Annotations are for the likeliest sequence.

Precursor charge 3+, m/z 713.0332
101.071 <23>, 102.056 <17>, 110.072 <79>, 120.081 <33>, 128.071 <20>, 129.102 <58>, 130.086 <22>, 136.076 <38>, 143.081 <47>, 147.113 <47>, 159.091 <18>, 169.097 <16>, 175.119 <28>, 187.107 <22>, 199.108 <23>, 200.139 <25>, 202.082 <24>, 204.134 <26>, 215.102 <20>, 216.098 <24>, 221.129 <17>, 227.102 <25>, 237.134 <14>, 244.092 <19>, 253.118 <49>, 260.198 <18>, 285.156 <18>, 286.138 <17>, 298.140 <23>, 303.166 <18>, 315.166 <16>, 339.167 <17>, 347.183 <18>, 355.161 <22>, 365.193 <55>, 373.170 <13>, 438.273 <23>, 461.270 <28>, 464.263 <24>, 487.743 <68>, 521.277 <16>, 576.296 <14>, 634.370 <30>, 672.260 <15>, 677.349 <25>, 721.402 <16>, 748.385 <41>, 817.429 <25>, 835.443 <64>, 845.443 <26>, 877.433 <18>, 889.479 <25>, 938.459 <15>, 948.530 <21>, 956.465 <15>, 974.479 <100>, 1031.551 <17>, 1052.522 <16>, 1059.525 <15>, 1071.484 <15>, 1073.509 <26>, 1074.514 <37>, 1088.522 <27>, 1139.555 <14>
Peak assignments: 102.056 (immonium E) | 110.072 (immonium H) | 129.102 (y(1)-H2O) | 130.086 (y(1)-NH3) | 147.113 (y(1)) | 187.107 (y(2)-NH3) | 199.108 (int PE-CO) | 200.139 (a(2)) | 202.082 (int SN) | 204.134 (y(2)) | 216.098 (int TN) | 227.102 (int PE) | 237.134 (int HV) | 298.140 (int PEA) | 315.166 (y(3)-H2O) | 347.183 (b(3)-H2O) | 355.161 (int DKE-H2O) | 365.193 (b(3)) | 373.170 (int DKE) | 461.270 (y(4)) | 464.263 (b(4)) | 487.743 (y(9)++) | 521.277 (b(5)) | 576.296 (y(5)) | 634.370 (b(6)) | 677.349 (y(6)) | 721.402 (b(7)) | 748.385 (y(7)) | 817.429 (b(8)-H2O) | 835.443 (b(8)) | 877.433 (y(8)) | 948.530 (b(9)) | 956.465 (y(9)-H2O) | 974.479 (y(9)) | 1031.551 (b(10)-H2O) | 1071.484 (y(10)-NH3) | 1088.522 (y(10))
Interpretation: NLHVGISNLTNPEATDKEGK
Assignment confidence: 99%
Other possibilities: n/a
Modified residues: none; Molecular formula: C90H149N27O33; Theoretical neutral mass: 2136.0811 Da; Error: -1.6 ppm; Matched intensity: 64%; Cleavages seen: 16 of 19; Protein match: FACT complex subunit spt16 (dre4, Q8IRG6)

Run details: The sample was sourced from Drosophila melanogaster. Digestion: trypsin. The measurements used Q Exactive as the mass spectrometer and HCD for fragmentation.